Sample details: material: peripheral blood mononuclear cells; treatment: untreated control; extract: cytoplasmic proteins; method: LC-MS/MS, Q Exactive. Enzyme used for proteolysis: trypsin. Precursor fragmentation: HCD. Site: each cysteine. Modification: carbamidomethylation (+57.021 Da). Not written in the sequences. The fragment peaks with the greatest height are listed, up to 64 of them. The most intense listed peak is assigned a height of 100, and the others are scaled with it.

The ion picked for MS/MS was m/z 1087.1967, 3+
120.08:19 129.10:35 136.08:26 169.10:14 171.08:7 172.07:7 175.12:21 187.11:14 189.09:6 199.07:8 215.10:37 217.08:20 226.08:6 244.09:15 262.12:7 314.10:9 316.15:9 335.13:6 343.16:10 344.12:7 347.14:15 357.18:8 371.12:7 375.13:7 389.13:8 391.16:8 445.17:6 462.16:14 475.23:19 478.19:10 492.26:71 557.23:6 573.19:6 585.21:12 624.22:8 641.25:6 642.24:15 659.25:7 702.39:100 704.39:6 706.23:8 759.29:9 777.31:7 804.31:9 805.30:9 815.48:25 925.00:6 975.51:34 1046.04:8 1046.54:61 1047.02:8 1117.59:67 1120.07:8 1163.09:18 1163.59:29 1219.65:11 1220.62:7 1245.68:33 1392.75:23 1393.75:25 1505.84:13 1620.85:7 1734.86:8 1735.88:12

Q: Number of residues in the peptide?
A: It has 29 residues.

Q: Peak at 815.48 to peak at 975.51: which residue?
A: Between the peaks lies a gap of 160.03, matching cysteine (C) with carbamidomethylation, for which the residue mass is 160.03.

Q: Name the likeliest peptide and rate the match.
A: {"VDTDGNGYISFNELNDLFKAACLPLPGYR": 0.99}

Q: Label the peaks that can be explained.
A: imm(F) at 120.08, imm(Y) at 136.08, int GN at 172.07, y1 at 175.12, a2 at 187.11, int DT-CO at 189.09, int DT-H2O at 199.07, b2 at 215.10, int DT at 217.08, int NE-H2O at 226.08, int NE at 244.09, int FN at 262.12, b3 at 316.15, int NGY at 335.13, int LND at 343.16, int DGNG at 344.12, int NEL at 357.18, int DTDG at 389.13, int FNE at 391.16, y4-NH3 at 475.23, int SFNE at 478.19, y4 at 492.26, b6-NH3 at 585.21, b7-H2O at 641.25, b7-NH3 at 642.24, y6 at 702.39, b8-H2O at 804.31, b8-NH3 at 805.30, y7 at 815.48, y8 at 975.51, y18++ at 1046.04, y9 at 1046.54, y10 at 1117.59, y20++ at 1163.09, y20++ isotope at 1163.59, y11 at 1245.68, y12 at 1392.75, y12 isotope at 1393.75, y13 at 1505.84, y14 at 1620.85